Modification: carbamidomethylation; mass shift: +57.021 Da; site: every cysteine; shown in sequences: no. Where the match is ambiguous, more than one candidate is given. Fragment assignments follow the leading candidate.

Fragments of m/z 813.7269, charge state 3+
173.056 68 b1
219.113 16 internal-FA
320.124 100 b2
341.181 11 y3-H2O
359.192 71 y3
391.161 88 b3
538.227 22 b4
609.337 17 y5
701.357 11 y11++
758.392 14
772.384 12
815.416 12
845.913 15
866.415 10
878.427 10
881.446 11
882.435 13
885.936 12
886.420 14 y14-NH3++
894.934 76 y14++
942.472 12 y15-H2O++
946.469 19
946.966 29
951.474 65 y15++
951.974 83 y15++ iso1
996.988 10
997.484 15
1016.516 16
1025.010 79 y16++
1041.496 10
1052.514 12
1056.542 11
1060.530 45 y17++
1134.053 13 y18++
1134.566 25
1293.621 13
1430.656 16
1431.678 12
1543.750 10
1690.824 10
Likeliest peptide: (carb)-EFAFLCNLQQHQRDLHPDK
Posterior probability: 0.90
Modifications: carbamylation on the N-terminus
Molecular formula: C106H159N33O32S
Calculated mass: 2438.1550 Da
Precursor mass error: +1.6 ppm
Matched intensity: 71%
Source protein: PR domain zinc finger protein 2 (PRDM2, Q13029)
Location: 1199-1217

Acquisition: The sample analysed here came from Homo sapiens. Experimental condition: strain: U2OS; treatment: hydroxyurea; time: 24 h; extract: His10-SUMO-2 conjugate purification (denaturing). Digestion: trypsin. Dissociation method: HCD.